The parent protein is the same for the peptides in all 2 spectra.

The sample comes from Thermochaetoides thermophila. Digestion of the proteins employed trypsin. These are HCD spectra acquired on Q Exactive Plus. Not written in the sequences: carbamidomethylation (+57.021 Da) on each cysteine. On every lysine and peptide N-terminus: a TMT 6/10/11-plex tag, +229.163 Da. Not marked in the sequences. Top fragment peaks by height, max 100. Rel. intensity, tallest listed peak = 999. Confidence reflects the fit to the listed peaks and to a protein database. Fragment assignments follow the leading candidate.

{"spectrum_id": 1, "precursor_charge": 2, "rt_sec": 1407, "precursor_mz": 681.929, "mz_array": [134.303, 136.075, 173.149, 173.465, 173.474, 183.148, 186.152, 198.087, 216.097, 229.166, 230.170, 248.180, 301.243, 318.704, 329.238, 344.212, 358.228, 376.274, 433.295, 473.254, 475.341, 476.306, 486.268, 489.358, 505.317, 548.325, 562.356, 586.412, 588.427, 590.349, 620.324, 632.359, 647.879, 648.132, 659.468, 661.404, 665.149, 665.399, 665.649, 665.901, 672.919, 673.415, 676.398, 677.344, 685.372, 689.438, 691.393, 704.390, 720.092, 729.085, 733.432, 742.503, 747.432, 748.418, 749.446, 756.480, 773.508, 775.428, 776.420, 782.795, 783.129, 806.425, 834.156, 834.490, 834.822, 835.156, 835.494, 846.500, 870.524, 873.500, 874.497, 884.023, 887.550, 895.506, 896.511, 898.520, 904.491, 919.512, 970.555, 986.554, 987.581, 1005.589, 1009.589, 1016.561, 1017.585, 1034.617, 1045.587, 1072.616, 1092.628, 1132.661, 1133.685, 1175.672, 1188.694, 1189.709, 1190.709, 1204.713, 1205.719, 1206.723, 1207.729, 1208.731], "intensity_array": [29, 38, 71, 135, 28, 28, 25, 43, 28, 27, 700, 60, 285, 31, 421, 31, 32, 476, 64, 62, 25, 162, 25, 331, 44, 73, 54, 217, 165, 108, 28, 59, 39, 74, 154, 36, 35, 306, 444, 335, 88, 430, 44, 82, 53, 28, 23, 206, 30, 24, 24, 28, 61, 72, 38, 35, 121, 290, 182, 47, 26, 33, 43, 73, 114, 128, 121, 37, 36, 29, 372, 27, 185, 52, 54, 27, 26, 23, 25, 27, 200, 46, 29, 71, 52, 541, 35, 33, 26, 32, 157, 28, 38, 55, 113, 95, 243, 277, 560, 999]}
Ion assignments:
| m/z | ion |
|---|---|
| 230.170 | intact tag |
| 301.243 | a(1) |
| 329.238 | b(1) |
| 376.274 | y(1) |
| 476.306 | b(2) |
| 489.358 | y(2) |
| 562.356 | a(3) |
| 588.427 | y(3) |
| 590.349 | b(3) |
| 659.468 | y(4) |
| 672.919 | prec-H2O++ |
| 673.415 | prec-NH3++ |
| 676.398 | a(4) |
| 704.390 | b(4) |
| 747.432 | a(5) |
| 756.480 | y(5)-NH3 |
| 773.508 | y(5) |
| 775.428 | b(5) |
| 846.500 | a(6) |
| 870.524 | y(6)-NH3 |
| 874.497 | b(6) |
| 887.550 | y(6) |
| 970.555 | b(7)-NH3 |
| 987.581 | b(7) |
| 1017.585 | y(7)-NH3 |
| 1034.617 | y(7) |
Match: VFNNAVLK
ID confidence: confident, 99%
Alternatives: none found
Likely interfering peptide: QPETPLLQNEIDGK, 3+, precursor 680.72. Ions: y(2) 433.295, y(3) 548.325, y(4) 661.404, b(4) 685.372, b(6) 895.506, y(6) 904.491

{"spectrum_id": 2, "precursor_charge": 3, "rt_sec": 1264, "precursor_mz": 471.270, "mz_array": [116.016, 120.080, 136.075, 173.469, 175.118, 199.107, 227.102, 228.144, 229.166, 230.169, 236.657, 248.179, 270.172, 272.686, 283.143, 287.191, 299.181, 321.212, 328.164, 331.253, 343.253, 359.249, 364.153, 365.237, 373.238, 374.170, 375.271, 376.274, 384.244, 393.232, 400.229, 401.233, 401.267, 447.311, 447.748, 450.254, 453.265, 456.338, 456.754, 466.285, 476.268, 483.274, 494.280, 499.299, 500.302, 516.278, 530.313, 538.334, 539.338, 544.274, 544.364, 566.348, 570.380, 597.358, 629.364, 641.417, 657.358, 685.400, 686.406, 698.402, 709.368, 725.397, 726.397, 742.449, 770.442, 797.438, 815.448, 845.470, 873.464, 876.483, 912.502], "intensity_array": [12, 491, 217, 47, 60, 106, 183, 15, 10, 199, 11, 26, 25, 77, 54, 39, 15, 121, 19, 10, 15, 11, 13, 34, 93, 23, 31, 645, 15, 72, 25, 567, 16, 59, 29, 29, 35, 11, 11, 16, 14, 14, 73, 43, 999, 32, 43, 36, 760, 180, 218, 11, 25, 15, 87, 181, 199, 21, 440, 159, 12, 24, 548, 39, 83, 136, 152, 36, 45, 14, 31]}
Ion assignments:
| m/z | ion |
|---|---|
| 120.080 | F immonium |
| 136.075 | Y immonium |
| 199.107 | internal PE-CO |
| 227.102 | internal PE |
| 230.169 | intact tag |
| 270.172 | y(2)++ |
| 287.191 | b(1) |
| 359.249 | y(1)-NH3 |
| 373.238 | a(2) |
| 374.170 | internal PEF |
| 376.274 | y(1) |
| 401.233 | b(2) |
| 447.748 | y(5)-H2O++ |
| 456.754 | y(5)++ |
| 483.274 | b(3)-NH3 |
| 500.302 | b(3) |
| 539.338 | y(2) |
| 597.358 | b(4) |
| 686.406 | y(3) |
| 698.402 | a(5) |
| 709.368 | b(5)-NH3 |
| 726.397 | b(5) |
| 797.438 | y(4)-H2O |
| 815.448 | y(4) |
| 845.470 | a(6) |
| 873.464 | b(6) |
| 912.502 | y(5) |
Match: GNVPEFYK
ID confidence: confident, 99%
Alternatives: none found

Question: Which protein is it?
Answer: NAD-specific glutamate dehydrogenase (CTHT_0027020, G0S6V6, Chaetomium thermophilum).

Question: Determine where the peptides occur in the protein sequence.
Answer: VFNNAVLK (542-549), GNVPEFYK (964-971).

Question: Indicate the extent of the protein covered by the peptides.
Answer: They cover 1% of the protein, 16 of its 1103 residues.